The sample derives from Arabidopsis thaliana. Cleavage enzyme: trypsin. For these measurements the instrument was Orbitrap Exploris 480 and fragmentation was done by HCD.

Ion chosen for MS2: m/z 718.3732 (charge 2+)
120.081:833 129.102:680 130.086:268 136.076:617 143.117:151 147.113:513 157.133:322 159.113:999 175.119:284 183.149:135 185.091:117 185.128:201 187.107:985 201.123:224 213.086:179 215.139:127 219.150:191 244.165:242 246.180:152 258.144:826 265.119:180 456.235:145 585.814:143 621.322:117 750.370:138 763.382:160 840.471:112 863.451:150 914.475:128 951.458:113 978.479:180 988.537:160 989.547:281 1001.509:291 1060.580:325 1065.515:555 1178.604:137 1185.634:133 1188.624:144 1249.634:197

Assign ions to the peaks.
y1 = 147.113, y2 = 246.180, y5 = 621.322, y6 = 750.370, y7 = 863.451, y8 = 978.479, y9 = 1065.515, y10 = 1178.604, y11 = 1249.634, b2 = 187.107, b3 = 258.144, y1-H2O = 129.102, y1-NH3 = 130.086, y8-CH4SO = 914.475, y9-CH4SO = 1001.509, y11-CH4SO = 1185.634, a2 = 159.113, internal AL-CO = 157.133, internal AL = 185.128, internal LS = 201.123

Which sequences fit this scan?
SVALSDLEM(+15.99)EVVK (confidence 99%)

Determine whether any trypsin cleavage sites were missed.
Missed cleavages: none.

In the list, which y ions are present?
y1, y2, y5, y6, y7, y8, y9, y10 and y11.

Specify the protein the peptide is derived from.
Obg-like ATPase 1 (ENGD-2, F4I3J0), residues 235 to 247; it is shared, with other genes numbering 1.